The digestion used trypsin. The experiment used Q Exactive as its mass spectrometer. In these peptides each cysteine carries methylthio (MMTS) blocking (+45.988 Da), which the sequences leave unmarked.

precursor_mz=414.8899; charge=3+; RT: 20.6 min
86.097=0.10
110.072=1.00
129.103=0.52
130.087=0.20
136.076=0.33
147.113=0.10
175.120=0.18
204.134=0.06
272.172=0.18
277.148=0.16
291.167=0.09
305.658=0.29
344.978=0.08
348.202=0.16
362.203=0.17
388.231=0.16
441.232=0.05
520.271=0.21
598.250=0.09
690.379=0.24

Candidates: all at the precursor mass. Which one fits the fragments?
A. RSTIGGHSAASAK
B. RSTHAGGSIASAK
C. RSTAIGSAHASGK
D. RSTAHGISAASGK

RSTAHGISAASGK (D). Match counts for b and y ions: 1 for A, 4 for B, 6 for C and 9 for D.

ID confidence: high
Matched peaks: y_1 147.113, y_2 204.134, y_3 291.167, y_4 362.203, y_6 520.271, y_8 690.379, b_5(2+) 277.148, b_6(2+) 305.658, b_9(2+) 441.232, y_1-H2O 129.103, y_1-NH3 130.087, immonium L/I 86.097, immonium H 110.072